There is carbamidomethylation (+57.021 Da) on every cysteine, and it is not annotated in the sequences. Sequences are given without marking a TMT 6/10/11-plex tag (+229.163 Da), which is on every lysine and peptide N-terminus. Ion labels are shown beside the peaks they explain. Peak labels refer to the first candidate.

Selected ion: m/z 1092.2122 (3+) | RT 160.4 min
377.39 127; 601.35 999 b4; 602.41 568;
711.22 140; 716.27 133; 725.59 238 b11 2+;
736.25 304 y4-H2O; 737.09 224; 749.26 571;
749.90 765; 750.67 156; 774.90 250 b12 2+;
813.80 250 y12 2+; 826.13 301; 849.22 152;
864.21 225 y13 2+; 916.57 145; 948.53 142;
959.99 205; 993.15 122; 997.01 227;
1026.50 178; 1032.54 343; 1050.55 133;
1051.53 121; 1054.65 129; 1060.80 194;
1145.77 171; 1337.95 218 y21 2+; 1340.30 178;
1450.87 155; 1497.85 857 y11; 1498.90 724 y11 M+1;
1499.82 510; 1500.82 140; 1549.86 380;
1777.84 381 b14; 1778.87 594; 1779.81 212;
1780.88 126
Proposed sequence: SQGVPCDTFDLVTQPQ[Deamidated]GAFLECFAK (low, 60%); else SQ[Deamidated]GVPCDTFDLVTQPQGAFLECFAK (very low, 5%)

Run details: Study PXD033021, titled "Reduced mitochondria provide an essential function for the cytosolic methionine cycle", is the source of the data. Species: Paratrimastix pyriformis. Sample conditions: material: cells; tmt channels: differential centrifugation subcellular fractions (LOPIT). Protein cleavage by trypsin. Note that the data were acquired on Orbitrap Fusion with CID fragmentation. Fragment masses are of low resolution, good to about 0.5 m/z.